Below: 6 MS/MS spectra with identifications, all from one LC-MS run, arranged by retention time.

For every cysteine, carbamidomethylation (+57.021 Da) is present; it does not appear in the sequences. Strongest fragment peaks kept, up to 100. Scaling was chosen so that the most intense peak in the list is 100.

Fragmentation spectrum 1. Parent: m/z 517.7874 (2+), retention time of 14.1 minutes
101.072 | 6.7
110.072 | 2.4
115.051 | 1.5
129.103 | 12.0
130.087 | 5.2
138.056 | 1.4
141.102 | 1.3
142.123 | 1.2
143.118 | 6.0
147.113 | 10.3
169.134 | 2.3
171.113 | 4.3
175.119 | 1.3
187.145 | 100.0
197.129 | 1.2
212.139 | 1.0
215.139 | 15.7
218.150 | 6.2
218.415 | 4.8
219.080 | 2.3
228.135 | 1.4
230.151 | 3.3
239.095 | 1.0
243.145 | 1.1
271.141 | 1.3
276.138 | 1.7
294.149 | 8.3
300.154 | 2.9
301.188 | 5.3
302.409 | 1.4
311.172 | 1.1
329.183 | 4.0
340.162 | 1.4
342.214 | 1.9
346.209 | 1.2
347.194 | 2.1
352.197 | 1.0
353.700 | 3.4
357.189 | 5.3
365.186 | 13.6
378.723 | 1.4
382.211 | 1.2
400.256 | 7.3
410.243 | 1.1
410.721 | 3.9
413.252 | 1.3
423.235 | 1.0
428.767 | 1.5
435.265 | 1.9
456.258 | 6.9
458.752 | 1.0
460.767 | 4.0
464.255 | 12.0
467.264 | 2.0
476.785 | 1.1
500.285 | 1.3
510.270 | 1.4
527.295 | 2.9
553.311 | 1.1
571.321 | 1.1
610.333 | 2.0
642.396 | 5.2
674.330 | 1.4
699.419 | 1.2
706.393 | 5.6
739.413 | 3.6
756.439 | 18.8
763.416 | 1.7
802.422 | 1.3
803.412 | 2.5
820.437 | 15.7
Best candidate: TLNK(gg)VAM(ox)K (prob. 0.99)
What each peak is: 147.11 (y1) | 294.15 (y2) | 365.19 (y3) | 464.26 (y4) | 706.39 (y5) | 353.70 (y5 2+) | 820.44 (y6) | 410.72 (y6 2+) | 467.26 (y7 2+) | 215.14 (b2) | 329.18 (b3) | 571.32 (b4) | 129.10 (y1-H2O) | 130.09 (y1-NH3) | 230.15 (y2-CH4SO) | 276.14 (y2-H2O) | 400.26 (y4-CH4SO) | 642.40 (y5-CH4SO) | 756.44 (y6-CH4SO) | 803.41 (y6-NH3) | 378.72 (y6-CH4SO 2+) | 435.27 (y7-CH4SO 2+) | 458.75 (y7-NH3 2+) | 197.13 (b2-H2O) | 311.17 (b3-H2O) | 553.31 (b4-H2O) | 187.15 (a2) | 301.19 (a3) | 143.12 (internal VA-CO) | 171.11 (internal VA) | 219.08 (internal AM(ox)) | 228.14 (internal LN) | 342.21 (internal K(gg)V) | 357.19 (internal NK(gg)) | 413.25 (internal K(gg)VA) | 456.26 (internal NK(gg)V) | 527.30 (internal NK(gg)VA)

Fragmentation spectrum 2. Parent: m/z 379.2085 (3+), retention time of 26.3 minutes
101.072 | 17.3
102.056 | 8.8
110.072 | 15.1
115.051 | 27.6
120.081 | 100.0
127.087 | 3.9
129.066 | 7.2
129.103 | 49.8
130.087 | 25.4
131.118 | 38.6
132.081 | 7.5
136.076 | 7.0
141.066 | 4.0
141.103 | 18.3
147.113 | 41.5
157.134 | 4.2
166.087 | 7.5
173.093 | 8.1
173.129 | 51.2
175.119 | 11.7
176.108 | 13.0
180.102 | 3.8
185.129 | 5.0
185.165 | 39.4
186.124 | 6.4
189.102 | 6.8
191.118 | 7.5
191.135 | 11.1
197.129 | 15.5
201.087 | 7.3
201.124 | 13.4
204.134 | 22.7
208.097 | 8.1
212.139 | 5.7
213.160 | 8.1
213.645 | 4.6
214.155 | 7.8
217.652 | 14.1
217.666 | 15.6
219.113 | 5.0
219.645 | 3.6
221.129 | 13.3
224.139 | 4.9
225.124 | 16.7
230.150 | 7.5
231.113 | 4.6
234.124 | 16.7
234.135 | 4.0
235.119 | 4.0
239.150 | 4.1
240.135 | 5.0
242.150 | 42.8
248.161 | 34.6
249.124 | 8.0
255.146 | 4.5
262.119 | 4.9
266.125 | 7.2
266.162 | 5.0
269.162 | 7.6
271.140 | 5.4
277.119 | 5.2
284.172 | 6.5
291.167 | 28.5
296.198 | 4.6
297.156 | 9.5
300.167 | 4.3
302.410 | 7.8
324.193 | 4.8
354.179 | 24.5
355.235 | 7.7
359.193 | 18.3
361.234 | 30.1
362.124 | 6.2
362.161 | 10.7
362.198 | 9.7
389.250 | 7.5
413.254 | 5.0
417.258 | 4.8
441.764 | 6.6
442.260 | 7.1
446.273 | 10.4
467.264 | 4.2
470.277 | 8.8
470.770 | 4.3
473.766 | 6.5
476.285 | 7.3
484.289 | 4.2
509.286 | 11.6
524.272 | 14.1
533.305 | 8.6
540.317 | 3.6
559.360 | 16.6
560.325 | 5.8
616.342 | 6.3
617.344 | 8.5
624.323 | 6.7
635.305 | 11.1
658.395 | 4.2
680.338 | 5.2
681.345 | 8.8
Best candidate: QK(gg)LQFETK (prob. 0.95)
What each peak is: 147.11 (y1) | 248.16 (y2) | 524.27 (y4) | 484.29 (b3) | 129.10 (y1-H2O) | 130.09 (y1-NH3) | 230.15 (y2-H2O) | 359.19 (y3-H2O) | 180.10 (y3-H2O 2+) | 635.31 (y5-NH3) | 354.18 (b2-NH3) | 467.26 (b3-NH3) | 234.14 (b3-NH3 2+) | 101.07 (a1) | 102.06 (imm. E) | 120.08 (imm. F)

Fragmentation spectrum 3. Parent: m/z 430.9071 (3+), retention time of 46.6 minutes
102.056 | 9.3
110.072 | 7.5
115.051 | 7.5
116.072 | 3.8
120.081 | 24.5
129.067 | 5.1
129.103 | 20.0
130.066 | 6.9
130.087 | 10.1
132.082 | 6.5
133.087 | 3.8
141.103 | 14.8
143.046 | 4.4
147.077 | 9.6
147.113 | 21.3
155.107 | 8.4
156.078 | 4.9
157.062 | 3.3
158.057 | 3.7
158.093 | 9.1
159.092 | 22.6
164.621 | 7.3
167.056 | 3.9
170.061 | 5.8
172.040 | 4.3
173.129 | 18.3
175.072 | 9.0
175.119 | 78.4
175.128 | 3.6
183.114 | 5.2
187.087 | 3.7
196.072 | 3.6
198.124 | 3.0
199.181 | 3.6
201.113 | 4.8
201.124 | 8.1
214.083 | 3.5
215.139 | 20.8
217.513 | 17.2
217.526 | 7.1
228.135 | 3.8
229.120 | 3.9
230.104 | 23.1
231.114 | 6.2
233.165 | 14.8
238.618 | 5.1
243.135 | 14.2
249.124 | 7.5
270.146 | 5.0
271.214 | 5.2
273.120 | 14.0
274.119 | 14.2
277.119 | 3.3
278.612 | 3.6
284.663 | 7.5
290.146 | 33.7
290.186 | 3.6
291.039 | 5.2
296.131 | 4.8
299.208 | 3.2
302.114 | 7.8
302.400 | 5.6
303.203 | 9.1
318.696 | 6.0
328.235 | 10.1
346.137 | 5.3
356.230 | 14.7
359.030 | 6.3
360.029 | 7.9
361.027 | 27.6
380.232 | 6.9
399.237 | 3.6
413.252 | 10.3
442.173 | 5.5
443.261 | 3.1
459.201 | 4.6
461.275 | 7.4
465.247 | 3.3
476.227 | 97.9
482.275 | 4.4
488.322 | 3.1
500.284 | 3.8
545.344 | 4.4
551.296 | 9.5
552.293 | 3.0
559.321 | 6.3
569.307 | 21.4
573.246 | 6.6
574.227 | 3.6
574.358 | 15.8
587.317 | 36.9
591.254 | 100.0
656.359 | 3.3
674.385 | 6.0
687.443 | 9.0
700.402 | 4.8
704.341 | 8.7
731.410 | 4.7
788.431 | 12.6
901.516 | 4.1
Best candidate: IEFINEK(gg)GVK (prob. 0.90)
What each peak is: 147.11 (y1) | 303.20 (y3) | 545.34 (y4) | 674.39 (y5) | 788.43 (y6) | 901.52 (y7) | 243.14 (b2) | 129.10 (y1-H2O) | 130.09 (y1-NH3) | 215.14 (a2) | 102.06 (imm. E) | 120.08 (imm. F)

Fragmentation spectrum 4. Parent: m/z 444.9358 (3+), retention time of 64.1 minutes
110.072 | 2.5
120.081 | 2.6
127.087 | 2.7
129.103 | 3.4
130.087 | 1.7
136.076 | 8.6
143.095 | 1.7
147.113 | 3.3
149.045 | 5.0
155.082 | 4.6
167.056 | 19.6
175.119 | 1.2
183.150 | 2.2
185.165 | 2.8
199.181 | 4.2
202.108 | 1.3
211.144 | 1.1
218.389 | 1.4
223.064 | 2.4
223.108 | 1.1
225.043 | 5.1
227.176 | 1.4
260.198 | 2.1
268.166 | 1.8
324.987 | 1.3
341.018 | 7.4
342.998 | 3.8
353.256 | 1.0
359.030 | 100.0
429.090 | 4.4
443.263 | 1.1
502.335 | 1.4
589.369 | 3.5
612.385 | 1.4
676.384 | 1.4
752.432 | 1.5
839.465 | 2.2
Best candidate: ILGPLSYSK(gg)IK (prob. 0.90)
What each peak is: 147.11 (y1) | 260.20 (y2) | 502.34 (y3) | 589.37 (y4) | 752.43 (y5) | 839.47 (y6) | 227.18 (b2) | 129.10 (y1-H2O) | 130.09 (y1-NH3) | 199.18 (a2) | 136.08 (imm. Y)

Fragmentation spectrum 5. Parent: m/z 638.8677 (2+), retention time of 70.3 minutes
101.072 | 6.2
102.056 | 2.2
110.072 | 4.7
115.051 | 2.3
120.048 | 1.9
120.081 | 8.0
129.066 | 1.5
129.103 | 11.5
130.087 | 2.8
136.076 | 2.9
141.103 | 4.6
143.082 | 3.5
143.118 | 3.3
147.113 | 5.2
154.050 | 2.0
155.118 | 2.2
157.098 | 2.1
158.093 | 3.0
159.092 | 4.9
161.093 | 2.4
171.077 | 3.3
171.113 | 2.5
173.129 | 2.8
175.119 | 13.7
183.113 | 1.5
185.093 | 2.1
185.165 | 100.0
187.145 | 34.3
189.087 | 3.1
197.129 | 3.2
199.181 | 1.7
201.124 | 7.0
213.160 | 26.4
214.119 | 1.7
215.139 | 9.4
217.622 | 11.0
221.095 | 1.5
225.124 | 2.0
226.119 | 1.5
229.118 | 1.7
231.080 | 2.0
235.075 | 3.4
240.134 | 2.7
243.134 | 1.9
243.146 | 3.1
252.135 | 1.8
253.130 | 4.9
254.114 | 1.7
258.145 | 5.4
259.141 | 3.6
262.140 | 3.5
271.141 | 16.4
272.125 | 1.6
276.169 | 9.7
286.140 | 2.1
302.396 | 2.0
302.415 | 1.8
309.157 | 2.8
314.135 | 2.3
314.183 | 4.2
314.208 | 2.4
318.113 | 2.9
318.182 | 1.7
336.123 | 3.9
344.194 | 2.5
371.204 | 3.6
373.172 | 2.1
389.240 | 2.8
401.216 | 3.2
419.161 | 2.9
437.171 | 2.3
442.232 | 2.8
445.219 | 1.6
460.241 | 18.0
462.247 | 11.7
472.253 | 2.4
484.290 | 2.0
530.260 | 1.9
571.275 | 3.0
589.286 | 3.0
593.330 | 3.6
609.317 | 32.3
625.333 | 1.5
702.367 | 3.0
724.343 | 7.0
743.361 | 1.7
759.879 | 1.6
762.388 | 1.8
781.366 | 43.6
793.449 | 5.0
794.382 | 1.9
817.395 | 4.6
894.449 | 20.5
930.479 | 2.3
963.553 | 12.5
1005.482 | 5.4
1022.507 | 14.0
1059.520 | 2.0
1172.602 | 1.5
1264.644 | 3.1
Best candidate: AK(gg)GLSLGFLEK (prob. 0.90)
What each peak is: 147.11 (y1) | 389.24 (y3) | 593.33 (y5) | 793.45 (y7) | 963.55 (y9) | 314.18 (b2) | 371.20 (b3) | 484.29 (b4) | 129.10 (y1-H2O) | 130.09 (y1-NH3) | 258.15 (y2-H2O) | 102.06 (imm. E) | 120.08 (imm. F)

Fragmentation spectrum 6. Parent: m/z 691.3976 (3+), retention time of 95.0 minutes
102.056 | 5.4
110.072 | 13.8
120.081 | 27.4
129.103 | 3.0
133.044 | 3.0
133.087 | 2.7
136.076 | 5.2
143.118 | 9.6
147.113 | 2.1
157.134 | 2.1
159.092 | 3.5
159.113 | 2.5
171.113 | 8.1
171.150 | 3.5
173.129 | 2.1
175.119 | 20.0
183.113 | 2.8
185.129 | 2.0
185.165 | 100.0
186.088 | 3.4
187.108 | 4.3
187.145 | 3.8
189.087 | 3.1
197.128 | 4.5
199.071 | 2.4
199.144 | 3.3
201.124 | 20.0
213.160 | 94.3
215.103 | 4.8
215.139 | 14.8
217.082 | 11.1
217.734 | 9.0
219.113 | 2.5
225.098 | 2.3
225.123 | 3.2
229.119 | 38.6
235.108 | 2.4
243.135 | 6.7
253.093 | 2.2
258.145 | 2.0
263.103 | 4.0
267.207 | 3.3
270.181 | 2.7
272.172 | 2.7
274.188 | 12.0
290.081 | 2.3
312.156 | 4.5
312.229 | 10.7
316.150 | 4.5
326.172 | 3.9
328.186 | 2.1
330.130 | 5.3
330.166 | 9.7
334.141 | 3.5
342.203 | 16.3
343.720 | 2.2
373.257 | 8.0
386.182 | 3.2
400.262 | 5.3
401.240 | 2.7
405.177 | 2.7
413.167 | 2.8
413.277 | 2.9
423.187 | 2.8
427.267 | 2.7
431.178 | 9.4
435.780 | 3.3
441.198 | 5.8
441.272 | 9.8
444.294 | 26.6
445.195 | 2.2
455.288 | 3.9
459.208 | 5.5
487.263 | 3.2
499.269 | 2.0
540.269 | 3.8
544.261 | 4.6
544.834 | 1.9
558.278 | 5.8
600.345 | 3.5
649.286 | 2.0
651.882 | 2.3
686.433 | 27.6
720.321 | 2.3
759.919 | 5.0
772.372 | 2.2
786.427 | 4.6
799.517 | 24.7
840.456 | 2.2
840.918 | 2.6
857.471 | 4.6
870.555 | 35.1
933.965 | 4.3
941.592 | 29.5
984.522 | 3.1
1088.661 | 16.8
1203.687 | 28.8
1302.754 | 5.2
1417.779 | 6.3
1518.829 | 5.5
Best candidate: VLVEITDVDFAALK(gg)AVVR (prob. 0.99)
What each peak is: 175.12 (y1) | 274.19 (y2) | 373.26 (y3) | 444.29 (y4) | 686.43 (y5) | 343.72 (y5 2+) | 799.52 (y6) | 400.26 (y6 2+) | 870.56 (y7) | 435.78 (y7 2+) | 941.59 (y8) | 1088.66 (y9) | 544.83 (y9 2+) | 1203.69 (y10) | 1302.75 (y11) | 651.88 (y11 2+) | 1417.78 (y12) | 1518.83 (y13) | 759.92 (y13 2+) | 213.16 (b2) | 312.23 (b3) | 441.27 (b4) | 984.52 (b9) | 427.27 (y4-NH3) | 185.17 (a2) | 413.28 (a4) | 143.12 (internal AV-CO) | 157.13 (internal AL-CO) | 171.11 (internal AV) | 171.15 (internal VV-CO) | 185.13 (internal AL) | 187.11 (internal DV-CO) | 187.15 (internal IT-CO) | 189.09 (internal TD-CO) | 197.13 (internal IT-H2O) | 199.07 (internal TD-H2O) | 199.14 (internal VV) | 201.12 (internal VE-CO) | 215.10 (internal DV) | 215.14 (internal IT) | 217.08 (internal TD) | 219.11 (internal FA) | 225.12 (internal EI-H2O) | 229.12 (internal VE) | 235.11 (internal DF-CO) | 243.14 (internal EI) | 263.10 (internal DF) | 270.18 (internal AVV) | 312.16 (internal ITD-H2O) | 316.15 (internal TDV) | 330.13 (internal DVD) | 330.17 (internal ITD) | 334.14 (internal DFA) | 342.20 (internal LVE) | 405.18 (internal DFAA) | 431.18 (internal TDVD) | 455.29 (internal LVEI) | 459.21 (internal EITD) | 102.06 (imm. E) | 120.08 (imm. F)
Probably mixed in: ANEFHDVNCEVVAVSVDSHFSHLAWINTPR [z=5] - 186.09 (b2) | 272.17 (y2) | 487.26 (y4) | 600.35 (y5) | 786.43 (y6) | 857.47 (y7)

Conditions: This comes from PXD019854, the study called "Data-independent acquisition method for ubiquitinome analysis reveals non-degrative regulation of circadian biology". Sample species: Homo sapiens. Recorded for this sample: strain: U2OS; material: cells; treatment: MG132 (proteasome inhibitor); dose: 10 µM; time: 4 h; medium: DMEM with 10% fetal bovine serum; extract: diGly (K-ε-GG) antibody enrichment; fraction: pool P1. The proteins had been digested by trypsin. Spectra were recorded on Q Exactive using HCD fragmentation.